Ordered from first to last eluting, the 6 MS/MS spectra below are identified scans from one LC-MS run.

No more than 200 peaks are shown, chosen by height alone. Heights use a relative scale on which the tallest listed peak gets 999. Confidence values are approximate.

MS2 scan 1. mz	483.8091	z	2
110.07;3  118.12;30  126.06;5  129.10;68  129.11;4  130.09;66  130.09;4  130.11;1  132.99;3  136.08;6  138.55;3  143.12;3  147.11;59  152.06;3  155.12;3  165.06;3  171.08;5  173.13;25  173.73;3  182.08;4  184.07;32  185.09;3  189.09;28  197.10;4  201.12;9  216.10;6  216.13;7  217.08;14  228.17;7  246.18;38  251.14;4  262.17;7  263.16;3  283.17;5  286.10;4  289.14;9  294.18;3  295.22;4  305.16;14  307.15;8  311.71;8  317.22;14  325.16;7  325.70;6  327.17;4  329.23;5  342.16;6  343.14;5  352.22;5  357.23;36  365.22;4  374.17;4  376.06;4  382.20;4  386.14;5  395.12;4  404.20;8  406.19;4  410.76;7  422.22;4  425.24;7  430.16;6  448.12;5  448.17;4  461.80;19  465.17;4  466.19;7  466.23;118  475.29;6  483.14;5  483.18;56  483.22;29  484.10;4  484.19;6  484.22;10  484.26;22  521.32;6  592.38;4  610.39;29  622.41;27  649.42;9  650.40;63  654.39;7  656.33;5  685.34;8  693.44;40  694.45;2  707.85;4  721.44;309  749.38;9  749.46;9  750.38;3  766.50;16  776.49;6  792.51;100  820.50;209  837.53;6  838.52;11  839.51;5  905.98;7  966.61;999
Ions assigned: prec (966.61), b7 (721.44), b8 (820.50), a8 (792.51), y1-H2O (129.10), y1-NH3 (130.09), b6 (650.40), y1 (147.11), a7 (693.44), y2 (246.18), b3 (357.23), y6 (610.39), a6 (622.41), a2 (173.13), y7 (766.50), y3 (317.22), y7-NH3 (749.46), b2 (201.12), y2-H2O (228.17), b8++ (410.76), b6++ (325.70), prec-NH3++ (475.29), b7-H2O++ (352.22), a3 (329.23), int. PPVA (365.22), int. PPV (294.18), a7 isotope (694.45)
What it could be:
#1 TVRPPVAVK (secure, 99%)

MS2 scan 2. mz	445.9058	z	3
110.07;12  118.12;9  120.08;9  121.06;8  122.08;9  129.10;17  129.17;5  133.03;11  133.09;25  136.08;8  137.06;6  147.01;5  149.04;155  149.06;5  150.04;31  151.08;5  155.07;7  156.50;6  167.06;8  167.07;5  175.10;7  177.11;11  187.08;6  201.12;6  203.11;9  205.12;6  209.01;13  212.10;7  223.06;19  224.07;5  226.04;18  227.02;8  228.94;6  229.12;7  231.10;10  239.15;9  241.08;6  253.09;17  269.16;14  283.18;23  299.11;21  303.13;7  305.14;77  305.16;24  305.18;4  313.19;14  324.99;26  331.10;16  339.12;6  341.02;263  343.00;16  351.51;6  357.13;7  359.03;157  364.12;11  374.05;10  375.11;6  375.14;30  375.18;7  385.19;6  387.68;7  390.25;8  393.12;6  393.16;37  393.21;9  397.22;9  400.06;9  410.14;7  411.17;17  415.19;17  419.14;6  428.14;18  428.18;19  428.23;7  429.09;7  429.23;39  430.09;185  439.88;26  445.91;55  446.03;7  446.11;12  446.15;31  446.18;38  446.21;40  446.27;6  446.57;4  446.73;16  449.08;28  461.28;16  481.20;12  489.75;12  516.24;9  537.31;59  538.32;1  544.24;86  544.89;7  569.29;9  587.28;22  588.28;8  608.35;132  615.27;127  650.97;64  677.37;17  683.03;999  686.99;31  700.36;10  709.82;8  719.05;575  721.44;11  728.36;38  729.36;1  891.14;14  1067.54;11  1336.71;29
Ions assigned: y5 (608.35), b5 (615.27), b4 (544.24), y4 (537.31), prec+++ (445.91), b6 (728.36), y2-NH3 (305.16), a5 (587.28), b3 (415.19), y4++ (269.16), y6 (721.44), a6 (700.36), imm. F (120.08), a4 (516.24), a5 isotope (588.28), y4 isotope (538.32), b6 isotope (729.36)
What it could be:
#1 REEEALASKRF (probable, 90%)

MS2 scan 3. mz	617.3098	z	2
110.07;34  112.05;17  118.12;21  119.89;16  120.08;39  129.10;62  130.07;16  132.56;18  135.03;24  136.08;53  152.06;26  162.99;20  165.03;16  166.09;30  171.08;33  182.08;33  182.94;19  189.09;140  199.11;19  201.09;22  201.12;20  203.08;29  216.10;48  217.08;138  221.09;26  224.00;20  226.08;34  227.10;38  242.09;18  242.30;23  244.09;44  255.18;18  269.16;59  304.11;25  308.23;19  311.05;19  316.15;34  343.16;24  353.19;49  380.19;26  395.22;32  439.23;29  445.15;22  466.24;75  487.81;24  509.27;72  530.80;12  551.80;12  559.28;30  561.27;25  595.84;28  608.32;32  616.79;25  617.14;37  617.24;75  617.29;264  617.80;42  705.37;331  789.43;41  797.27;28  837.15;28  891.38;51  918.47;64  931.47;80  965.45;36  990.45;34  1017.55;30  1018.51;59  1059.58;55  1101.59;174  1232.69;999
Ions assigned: a2 (189.09), b2 (217.08), y8++ (509.27), y7 (918.47), y2 (269.16), imm. Y (136.08), y6 (789.43), imm. H (110.07), b3 (316.15), y6++ (395.22), y8 (1017.55), y3-NH3 (380.19)
What it could be:
#1 SEVETKYQHL (probable, 90%)

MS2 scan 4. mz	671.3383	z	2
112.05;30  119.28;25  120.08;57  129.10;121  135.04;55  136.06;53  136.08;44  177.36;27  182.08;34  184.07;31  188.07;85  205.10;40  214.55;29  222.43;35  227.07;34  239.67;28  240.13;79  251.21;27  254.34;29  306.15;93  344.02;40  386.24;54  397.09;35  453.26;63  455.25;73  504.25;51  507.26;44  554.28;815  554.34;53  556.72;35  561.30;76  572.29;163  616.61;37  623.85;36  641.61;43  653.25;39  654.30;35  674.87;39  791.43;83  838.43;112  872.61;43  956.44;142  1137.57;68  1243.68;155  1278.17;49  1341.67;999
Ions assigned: prec (1341.67), y8 (956.44), b7 (838.43), y2 (306.15), b2-H2O (240.13), b10 (1137.57), b3 (386.24), y4 (504.25), y1 (205.10)
What it could be:
#1 KEKPPEEPTTW (probable, 90%)

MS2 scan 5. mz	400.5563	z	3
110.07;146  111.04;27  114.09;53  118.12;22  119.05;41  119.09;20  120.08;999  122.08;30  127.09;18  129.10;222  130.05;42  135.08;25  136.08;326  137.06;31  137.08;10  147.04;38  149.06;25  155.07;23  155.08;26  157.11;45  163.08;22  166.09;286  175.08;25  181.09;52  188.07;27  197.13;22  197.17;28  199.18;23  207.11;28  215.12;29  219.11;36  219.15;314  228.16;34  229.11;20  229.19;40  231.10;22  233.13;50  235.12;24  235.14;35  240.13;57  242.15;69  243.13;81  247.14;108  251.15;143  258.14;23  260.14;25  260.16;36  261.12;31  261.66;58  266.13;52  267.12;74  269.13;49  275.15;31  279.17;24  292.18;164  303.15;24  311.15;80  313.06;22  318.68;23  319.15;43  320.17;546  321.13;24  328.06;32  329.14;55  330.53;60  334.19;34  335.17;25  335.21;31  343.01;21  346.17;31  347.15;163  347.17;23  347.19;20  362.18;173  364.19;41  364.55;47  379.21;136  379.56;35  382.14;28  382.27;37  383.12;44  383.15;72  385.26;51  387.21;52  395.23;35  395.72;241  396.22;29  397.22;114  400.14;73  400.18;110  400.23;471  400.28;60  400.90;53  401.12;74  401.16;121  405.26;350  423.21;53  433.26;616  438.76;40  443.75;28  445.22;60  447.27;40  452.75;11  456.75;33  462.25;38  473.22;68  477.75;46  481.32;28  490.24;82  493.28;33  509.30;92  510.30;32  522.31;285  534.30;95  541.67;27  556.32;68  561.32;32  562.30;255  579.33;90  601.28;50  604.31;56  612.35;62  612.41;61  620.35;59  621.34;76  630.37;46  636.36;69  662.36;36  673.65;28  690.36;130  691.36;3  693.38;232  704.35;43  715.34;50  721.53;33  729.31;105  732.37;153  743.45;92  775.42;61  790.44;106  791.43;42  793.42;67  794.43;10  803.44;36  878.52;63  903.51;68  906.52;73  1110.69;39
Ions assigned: b3 (433.26), b2 (320.17), a3 (405.26), imm. Y (136.08), b4 (562.30), a2 (292.18), imm. H (110.07), y3-H2O (379.21), b5 (690.36), y3 (397.22), y4-NH3++ (247.14), a4 (534.30), y2-NH3 (243.13), y5-NH3 (621.34), y2-H2O (242.15), y1-H2O (114.09), b6 (803.44), y2 (260.16), y4-NH3 (493.28), b2-NH3 (303.15), imm. Y isotope (137.08), b5 isotope (691.36)
What it could be:
#1 RYLEQLHQL (secure, 99%)
Probable second peptide in the scan: FVYPGNPLRH [z=3] - y4 (522.31), y5 (636.36), y6 (693.38), y7 (790.44)

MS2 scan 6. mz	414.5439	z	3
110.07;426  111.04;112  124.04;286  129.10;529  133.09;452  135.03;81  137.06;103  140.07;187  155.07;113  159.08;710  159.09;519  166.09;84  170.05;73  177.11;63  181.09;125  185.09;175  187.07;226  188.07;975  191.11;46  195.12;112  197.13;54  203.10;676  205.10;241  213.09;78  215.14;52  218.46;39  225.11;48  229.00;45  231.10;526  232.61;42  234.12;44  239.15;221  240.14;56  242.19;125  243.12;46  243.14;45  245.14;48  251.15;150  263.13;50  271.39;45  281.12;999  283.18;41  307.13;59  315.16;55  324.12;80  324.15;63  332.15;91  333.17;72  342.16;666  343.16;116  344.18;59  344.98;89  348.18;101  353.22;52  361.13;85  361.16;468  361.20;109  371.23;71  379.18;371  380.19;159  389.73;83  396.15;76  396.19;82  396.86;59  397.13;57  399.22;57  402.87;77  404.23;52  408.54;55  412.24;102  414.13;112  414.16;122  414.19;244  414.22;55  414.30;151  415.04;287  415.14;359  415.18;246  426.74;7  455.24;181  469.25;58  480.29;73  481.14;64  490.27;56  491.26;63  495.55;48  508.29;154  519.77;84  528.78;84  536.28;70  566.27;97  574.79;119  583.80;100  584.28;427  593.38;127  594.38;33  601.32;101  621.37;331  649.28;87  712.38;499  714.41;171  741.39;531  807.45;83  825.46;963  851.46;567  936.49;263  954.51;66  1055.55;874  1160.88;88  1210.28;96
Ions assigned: y6 (825.46), y8 (1055.55), a2 (159.08), y2 (342.16), imm. W (159.09), y5 (712.38), y4 (584.28), imm. H (110.07), y7-H2O (936.49), y1 (205.10), b2 (187.07), y3 (455.24), int. ELH (380.19), int. KELH (508.29), y2 isotope (343.16), y5-NH3++ (348.18), y9-H2O++ (583.80), y4-H2O (566.27), y6-H2O (807.45), int. ELK (371.23), y7 (954.51), y2-H2O (324.15), int. TEL (344.18), prec-H2O+++ (408.54), int. ELK-H2O (353.22), y6-H2O++ (404.23)
What it could be:
#1 GETELKELHW (secure, 99%)

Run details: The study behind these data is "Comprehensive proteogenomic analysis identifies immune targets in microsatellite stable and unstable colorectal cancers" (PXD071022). The sample analysed here came from Homo sapiens. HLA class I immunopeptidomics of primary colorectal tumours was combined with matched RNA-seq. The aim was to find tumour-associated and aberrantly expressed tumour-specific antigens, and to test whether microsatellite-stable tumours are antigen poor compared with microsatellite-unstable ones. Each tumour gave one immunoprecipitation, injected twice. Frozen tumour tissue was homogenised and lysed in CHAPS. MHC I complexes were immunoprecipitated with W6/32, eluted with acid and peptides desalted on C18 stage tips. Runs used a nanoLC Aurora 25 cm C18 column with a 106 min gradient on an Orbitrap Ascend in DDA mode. Recorded for this sample: material: primary tumor tissue (sigmoid colon); clinical group: colon adenocarcinoma; extract: HLA class I peptides (W6/32 immunoprecipitation). Digestion enzyme: none used. Measured on Orbitrap Ascend.